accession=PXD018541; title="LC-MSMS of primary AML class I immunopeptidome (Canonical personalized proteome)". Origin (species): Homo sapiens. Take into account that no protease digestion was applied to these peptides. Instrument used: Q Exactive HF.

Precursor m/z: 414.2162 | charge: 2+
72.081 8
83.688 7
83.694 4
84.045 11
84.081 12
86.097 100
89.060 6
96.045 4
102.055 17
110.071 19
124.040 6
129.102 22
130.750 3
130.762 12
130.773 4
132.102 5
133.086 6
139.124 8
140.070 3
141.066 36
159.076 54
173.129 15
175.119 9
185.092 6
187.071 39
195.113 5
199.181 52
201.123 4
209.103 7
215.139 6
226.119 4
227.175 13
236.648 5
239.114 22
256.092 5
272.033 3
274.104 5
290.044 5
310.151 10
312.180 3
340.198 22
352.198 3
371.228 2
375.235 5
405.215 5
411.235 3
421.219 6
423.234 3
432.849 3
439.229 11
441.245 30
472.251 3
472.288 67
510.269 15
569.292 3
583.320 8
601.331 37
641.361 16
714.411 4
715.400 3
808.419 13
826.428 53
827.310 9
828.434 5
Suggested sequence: GESITHAL [0.99]
Theoretical neutral mass: 826.4185 Da; Precursor error: -0.8 ppm; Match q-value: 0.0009; Protein: Adenylyl cyclase-associated protein 1 (CAP1, Q01518); Location: 264-271; Organism: Homo sapiens; Order not shown by the fragments: G1-E2, H6-A7
Peak annotations: 84.045 -> Imm-E-H2O | 86.097 -> Imm-L/I | 102.055 -> Imm-E | 110.071 -> Imm-H | 132.102 -> y1 | 159.076 -> a2 | 187.071 -> b2 | 256.092 -> b3-H2O | 274.104 -> b3 | 310.151 -> int. THA | 312.180 -> y6-H2O 2+ | 340.198 -> y3 | 352.198 -> int. ITH | 405.215 -> parent-H2O 2+ | 423.234 -> y4-H2O | 439.229 -> int. SITH | 441.245 -> y4 | 641.361 -> y6